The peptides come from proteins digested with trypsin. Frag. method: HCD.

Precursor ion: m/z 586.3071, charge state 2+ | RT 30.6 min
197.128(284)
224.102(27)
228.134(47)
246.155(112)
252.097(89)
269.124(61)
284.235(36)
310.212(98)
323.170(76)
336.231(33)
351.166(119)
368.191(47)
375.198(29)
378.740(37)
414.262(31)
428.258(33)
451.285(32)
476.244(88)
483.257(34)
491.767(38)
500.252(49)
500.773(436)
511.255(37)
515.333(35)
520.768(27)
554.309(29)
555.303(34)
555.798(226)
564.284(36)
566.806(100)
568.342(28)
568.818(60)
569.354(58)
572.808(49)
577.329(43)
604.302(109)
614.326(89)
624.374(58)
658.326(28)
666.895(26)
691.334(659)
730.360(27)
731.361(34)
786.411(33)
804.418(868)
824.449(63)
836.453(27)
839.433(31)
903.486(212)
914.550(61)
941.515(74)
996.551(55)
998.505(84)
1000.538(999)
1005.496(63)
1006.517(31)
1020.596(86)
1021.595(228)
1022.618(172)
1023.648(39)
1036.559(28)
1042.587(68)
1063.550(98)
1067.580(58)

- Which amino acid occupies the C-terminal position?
  Arginine [R].

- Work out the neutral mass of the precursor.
  In daltons, 1170.600, from (m/z − 1.00728) × 2.

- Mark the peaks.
  246.155 [y2] | 375.198 [y3] | 476.244 [y4] | 604.302 [y5] | 691.334 [y6] | 804.418 [y7] | 903.486 [y8] | 1000.538 [y9] | 500.773 [y9(2+)] | 269.124 [b2] | 368.191 [b3] | 786.411 [y7-H2O] | 491.767 [y9-H2O(2+)] | 252.097 [b2-NH3] | 351.166 [b3-NH3] | 197.128 [int(PV)] | 310.212 [int(PVL)]

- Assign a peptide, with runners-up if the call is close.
  (carb)-QPVLSQTEAR (near certain)

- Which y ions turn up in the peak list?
  y2, y3, y4, y5, y6, y7, y8 and y9.

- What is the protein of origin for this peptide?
  Proteasome subunit beta type-4 (PSMB4, P28070), residues 202 to 211.

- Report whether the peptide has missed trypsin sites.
  Zero.